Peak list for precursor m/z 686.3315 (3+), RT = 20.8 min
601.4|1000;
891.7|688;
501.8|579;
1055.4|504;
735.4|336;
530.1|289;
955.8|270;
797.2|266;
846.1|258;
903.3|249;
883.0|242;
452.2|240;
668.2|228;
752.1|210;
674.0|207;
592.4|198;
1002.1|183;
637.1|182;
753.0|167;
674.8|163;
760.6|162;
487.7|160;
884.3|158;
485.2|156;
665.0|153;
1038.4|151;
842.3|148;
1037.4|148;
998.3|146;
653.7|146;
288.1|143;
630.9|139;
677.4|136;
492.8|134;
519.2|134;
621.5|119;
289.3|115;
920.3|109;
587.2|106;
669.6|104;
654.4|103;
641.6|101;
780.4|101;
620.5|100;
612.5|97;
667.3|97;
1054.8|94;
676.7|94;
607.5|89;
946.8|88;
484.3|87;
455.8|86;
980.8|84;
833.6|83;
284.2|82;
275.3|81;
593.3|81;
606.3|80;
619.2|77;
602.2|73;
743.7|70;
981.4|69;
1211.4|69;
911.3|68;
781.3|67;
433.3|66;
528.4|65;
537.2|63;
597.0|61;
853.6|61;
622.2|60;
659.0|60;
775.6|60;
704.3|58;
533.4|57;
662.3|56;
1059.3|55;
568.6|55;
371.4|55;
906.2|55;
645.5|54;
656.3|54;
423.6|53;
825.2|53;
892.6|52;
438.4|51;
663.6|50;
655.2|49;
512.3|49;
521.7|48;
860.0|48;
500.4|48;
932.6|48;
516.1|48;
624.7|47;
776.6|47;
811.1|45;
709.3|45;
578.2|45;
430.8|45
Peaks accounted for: y5 537.2 | y7 797.2 | y8 884.3 | y9 998.3 | y10 1055.4 | y12 1211.4 | y12²⁺ 606.3 | y13²⁺ 641.6 | y14²⁺ 677.4 | b6 704.3 | b8 846.1 | b8²⁺ 423.6 | b9 903.3 | b9²⁺ 452.2 | b10²⁺ 501.8 | b11 1059.3 | b11²⁺ 530.1 | b12²⁺ 587.2 | b13²⁺ 630.9 | b16²⁺ 842.3 | b17²⁺ 891.7 | b18²⁺ 920.3 | b19²⁺ 955.8 | y9-NH3 981.4 | b17-H2O²⁺ 883.0 | b4 or y5-H2O 519.2
Proposed peptides: {"DM[+15.9949]QKGQAAGVGNSIM[+15.9949]YVGAK": "very strong, 99%"}
Mods: oxidation on M2 and oxidation on M15; Theoretical neutral mass: 2055.9718 Da; Precursor mass error: +0.4 ppm; Explained intensity: 39%; Cleavages seen: 13 of 19; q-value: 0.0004; Protein: Phosphoribosylformylglycinamidine synthase subunit PurL (purL, A0A2T5IIH5); Organism: Trichococcus patagoniensis; Observed mass: 2055.973 Da; Residues the ladder does not order: D1-Q6, I14-M15

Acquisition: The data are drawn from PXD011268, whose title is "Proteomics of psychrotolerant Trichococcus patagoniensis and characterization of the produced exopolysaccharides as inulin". The origin of the sample is Trichococcus patagoniensis. Recorded for this sample: strain: DSM 18806T; material: cells; treatment: growth at 30 °C; extract: French press lysate, in-gel tryptic digest; fraction: gel slice a. Digestion: trypsin. Data were collected with CID fragmentation on LTQ Orbitrap. MS2 resolution: low (0.5 m/z tolerance).